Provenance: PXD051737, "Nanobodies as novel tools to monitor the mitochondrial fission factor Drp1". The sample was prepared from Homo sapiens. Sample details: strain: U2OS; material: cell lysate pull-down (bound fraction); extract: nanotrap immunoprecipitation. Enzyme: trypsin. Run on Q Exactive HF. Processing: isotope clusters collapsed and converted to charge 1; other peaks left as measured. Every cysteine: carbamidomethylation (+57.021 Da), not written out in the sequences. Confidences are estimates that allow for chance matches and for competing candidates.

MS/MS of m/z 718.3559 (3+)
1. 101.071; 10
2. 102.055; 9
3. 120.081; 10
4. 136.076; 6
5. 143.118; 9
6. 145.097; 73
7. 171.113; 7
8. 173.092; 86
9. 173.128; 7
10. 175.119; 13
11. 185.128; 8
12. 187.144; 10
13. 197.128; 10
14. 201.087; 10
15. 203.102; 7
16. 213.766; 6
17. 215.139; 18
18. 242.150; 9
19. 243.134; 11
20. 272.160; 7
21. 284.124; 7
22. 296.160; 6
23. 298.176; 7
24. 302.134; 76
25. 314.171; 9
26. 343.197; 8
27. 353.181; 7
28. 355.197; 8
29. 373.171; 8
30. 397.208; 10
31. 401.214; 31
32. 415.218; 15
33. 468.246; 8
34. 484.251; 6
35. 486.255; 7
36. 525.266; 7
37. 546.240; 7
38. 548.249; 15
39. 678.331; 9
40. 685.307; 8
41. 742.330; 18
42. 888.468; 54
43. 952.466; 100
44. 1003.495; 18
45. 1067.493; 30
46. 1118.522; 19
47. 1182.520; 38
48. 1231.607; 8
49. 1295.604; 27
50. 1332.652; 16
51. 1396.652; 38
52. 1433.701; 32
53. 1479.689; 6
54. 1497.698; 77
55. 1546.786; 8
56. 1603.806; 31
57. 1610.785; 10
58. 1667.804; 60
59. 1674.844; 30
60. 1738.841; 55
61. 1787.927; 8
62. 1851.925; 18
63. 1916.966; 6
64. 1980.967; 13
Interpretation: TAELAGITTLDDPLGHM(ox)PER [0.99]
Modified residues: oxidation on M17 | Error: -0.5 ppm | Explained intensity: 94% | Bonds covered: 16 of 19 | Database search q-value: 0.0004 | Source protein: Myeloid differentiation primary response protein MyD88 (MYD88, Q99836) | Position in protein: 141-160 | Stretches of unproven order: T1-A2, P13-L14, P18-E19
Peak assignments: 102.055 imm. E; 143.118 GI-CO internal; 145.097 a2; 171.113 GI internal; 173.092 b2; 175.119 y1; 185.128 LA internal; 187.144 IT-CO internal; 197.128 IT-H2O internal; 201.087 AE internal; 203.102 TT internal; 215.139 IT internal; 242.150 LAG internal; 243.134 EL internal; 272.160 GIT internal; 284.124 b3-H2O; 296.160 AEL-H2O internal; 302.134 b3; 314.171 AEL internal; 343.197 AGIT internal; 397.208 b4-H2O; 401.214 y3; 415.218 b4; 468.246 b5-H2O; 484.251 y4-CH4SO; 486.255 b5; 525.266 b6-H2O; 548.249 y4; 678.331 y6-CH4SO; 685.307 y5; 742.330 y6; 888.468 y8-CH4SO; 952.466 y8; 1003.495 y9-CH4SO; 1067.493 y9; 1118.522 y10-CH4SO; 1182.520 y10; 1231.607 y11-CH4SO; 1295.604 y11; 1332.652 y12-CH4SO; 1396.652 y12; 1433.701 y13-CH4SO; 1479.689 y13-H2O; 1497.698 y13; 1546.786 y14-CH4SO; 1603.806 y15-CH4SO; 1610.785 y14; 1667.804 y15; 1674.844 y16-CH4SO; 1738.841 y16; 1787.927 y17-CH4SO; 1851.925 y17; 1916.966 y18-CH4SO; 1980.967 y18